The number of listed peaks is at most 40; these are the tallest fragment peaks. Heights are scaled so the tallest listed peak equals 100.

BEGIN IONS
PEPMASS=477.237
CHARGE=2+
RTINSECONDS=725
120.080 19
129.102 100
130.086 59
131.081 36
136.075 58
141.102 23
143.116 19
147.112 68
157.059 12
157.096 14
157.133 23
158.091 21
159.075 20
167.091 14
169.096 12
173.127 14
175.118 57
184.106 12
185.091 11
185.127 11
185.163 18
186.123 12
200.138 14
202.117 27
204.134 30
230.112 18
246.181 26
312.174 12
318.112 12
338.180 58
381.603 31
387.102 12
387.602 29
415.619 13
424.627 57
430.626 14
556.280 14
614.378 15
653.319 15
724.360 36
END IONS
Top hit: [Carbamidomethyl]-TAAVSEYR [0.80]
Annotated peaks: 175.118 -> y1 +R, 338.180 -> y2 +Y, 653.319 -> y5 +VSE, 724.360 -> y6 +A, 159.075 -> b1 +[Carbamidomethyl]-T, 230.112 -> b2 +A, 158.091 -> y1-NH3, 131.081 -> a1, 202.117 -> a2, 136.075 -> immonium Y

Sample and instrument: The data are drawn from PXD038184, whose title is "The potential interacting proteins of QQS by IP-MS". Species of origin: Arabidopsis thaliana. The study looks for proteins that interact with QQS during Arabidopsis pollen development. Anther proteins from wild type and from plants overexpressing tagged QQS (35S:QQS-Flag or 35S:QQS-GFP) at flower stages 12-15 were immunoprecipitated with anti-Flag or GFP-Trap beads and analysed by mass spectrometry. The sample: material: anthers; time: flower stage 12-15; extract: immunoprecipitate. Peptides were generated by digestion with trypsin. Spectra were acquired by HCD fragmentation; the instrument was LTQ.